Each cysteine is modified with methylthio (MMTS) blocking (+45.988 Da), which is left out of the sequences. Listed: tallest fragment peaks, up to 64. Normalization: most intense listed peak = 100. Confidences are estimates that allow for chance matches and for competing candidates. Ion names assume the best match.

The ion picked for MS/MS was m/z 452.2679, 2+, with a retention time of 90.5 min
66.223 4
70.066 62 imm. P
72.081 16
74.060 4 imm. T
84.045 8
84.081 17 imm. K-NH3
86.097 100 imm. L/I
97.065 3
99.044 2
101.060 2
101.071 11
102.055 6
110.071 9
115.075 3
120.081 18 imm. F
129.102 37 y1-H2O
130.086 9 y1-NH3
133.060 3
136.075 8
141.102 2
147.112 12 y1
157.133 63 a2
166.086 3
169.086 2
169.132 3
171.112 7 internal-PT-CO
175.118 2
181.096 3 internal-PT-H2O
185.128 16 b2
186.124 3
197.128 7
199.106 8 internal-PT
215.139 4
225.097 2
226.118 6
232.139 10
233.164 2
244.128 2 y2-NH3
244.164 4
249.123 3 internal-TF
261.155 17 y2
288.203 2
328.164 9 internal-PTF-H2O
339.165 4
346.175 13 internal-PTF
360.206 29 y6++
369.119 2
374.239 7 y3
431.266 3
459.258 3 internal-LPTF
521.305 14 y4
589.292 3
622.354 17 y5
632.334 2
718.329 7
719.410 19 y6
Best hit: ALPTFINK (secure)
Calculated mass: 902.5226 Da; Precursor error: -1.4 ppm; Matched intensity: 76%; Bond coverage: 6 of 7; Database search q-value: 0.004; Measured neutral mass: 902.521 Da; Specificity: one end was not made by the enzyme

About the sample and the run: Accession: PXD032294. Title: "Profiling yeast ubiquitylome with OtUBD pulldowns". Sampled organism(s): Saccharomyces cerevisiae. The sample: material: whole cell lysate, affinity pulldown eluate; medium: YPD; time: mid-exponential phase. Proteins were digested with trypsin. Instrument for these spectra: Q Exactive.